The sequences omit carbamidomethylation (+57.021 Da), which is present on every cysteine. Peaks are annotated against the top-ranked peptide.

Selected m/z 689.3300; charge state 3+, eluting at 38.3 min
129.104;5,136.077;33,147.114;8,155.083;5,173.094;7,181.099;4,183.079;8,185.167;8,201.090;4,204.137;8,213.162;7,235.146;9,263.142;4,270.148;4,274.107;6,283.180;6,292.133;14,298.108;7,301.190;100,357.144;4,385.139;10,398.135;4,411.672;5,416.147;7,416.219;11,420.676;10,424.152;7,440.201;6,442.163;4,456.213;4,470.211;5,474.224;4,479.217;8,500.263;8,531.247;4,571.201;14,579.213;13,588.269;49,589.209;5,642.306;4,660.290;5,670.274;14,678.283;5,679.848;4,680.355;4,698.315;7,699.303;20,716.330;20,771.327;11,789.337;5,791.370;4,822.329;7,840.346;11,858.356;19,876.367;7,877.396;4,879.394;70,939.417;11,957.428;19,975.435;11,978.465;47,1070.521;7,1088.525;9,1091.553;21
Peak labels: 147.114 -> y1+; 204.137 -> y2+; 301.190 -> y3+; 416.219 -> y4+; 531.247 -> y5+; 588.269 -> y6+; 716.330 -> y7+; 879.394 -> y8+; 440.201 -> y8++; 978.465 -> y9+; 1091.553 -> y10+; 201.090 -> b2+; 789.337 -> b8+; 876.367 -> b9+; 975.435 -> b10+; 1088.525 -> b11+; 129.104 -> y1-H2O+; 283.180 -> y3-H2O+; 698.315 -> y7-H2O+; 699.303 -> y7-NH3+; 183.079 -> b2-H2O+; 298.108 -> b3-H2O+; 385.139 -> b4-H2O+; 442.163 -> b5-H2O+; 571.201 -> b6-H2O+; 670.274 -> b7-H2O+; 771.327 -> b8-H2O+; 858.356 -> b9-H2O+; 957.428 -> b10-H2O+; 1070.521 -> b11-H2O+; 173.094 -> a2+; 155.083 -> int. PG; 185.167 -> int. VI-CO; 213.162 -> int. VI; 235.146 -> int. VY-CO; 263.142 -> int. VY; 274.107 -> int. ADS; 292.133 -> int. YQ; 416.147 -> int. QGDD; 136.077 -> Imm-Y
Suggested sequence: EADSGEVTSVIVYQGDDPGK
Estimated confidence: 99%
Also possible: none
PTMs: none
Formula: C87H136N22O36
Mass error: +9.4 ppm
Intensity explained: 81%
Bond coverage: 13 of 19
Taxon: Homo sapiens
Neutral mass: 2064.968 Da
Stretches of unproven order: E1-A2, D3-T8

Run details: The biological material was derived from Homo sapiens. MS/MS fragmentation: HCD.